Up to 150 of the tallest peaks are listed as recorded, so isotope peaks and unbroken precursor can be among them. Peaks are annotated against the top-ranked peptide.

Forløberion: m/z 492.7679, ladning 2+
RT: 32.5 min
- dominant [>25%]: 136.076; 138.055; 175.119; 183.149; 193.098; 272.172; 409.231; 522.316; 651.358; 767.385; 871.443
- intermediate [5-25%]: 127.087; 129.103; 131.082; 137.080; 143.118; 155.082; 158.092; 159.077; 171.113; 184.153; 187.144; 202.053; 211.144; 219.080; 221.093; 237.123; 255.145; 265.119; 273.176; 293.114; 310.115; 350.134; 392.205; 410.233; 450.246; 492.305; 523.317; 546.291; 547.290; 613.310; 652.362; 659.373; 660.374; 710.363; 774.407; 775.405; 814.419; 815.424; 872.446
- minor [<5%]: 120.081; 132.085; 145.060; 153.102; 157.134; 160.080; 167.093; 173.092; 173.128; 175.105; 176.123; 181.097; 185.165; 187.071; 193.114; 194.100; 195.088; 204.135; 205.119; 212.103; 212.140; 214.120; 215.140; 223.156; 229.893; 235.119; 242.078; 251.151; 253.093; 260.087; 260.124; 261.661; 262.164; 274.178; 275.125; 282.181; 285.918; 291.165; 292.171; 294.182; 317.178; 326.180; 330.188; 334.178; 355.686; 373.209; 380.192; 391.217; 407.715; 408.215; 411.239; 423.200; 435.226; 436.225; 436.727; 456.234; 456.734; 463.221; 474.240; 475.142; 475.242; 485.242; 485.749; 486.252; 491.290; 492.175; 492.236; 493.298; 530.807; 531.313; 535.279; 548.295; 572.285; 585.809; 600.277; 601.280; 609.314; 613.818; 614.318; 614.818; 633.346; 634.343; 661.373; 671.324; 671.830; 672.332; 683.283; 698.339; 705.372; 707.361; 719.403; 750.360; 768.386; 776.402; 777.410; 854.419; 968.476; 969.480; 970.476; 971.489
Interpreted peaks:
136.076 imm Y
137.080 imm Y+i
143.118 a2
153.102 b2-18
158.092 y1-17
171.113 b2
175.119 y1
176.123 y1+i
193.098 int(GY-28)
194.100 int(GY-28)+i
221.093 int(GY)
223.156 int(LH-28)
235.119 int(HP)
251.151 int(LH)
255.145 y2-17
261.661 y4^2
265.119 int(YE-28)
272.172 y2
273.176 y2+i
274.178 y2+2i
293.114 int(YE)
317.178 y5-18^2
326.180 y5^2
334.178 b3
350.134 int(GYE)
380.192 int(ELH)
392.205 y3-17
407.715 y6^2
408.215 y6^2+i
409.231 y3
410.233 y3+i
411.239 y3+2i
435.226 a4
436.225 y7^2
436.727 y7^2+i
463.221 b4
522.316 y4
523.317 y4+i
633.346 y5-18
651.358 y5
652.362 y5+i
814.419 y6
815.424 y6+i
854.419 y7-17
871.443 y7
872.446 y7+i
Interpretation: LGYELHPR - 99%
Formula: C45H69N13O12; Intensity explained: 55%; Protein match: ubiquitinyl hydrolase 1 (PTSG_09392, F2UMH7); Position in protein: 819-826; Protein's organism: Salpingoeca rosetta; Measured neutral mass: 983.521 Da; Order not fixed by the main ion series: none

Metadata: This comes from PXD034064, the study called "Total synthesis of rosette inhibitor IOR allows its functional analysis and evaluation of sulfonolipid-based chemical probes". The proteins were cleaved with trypsin.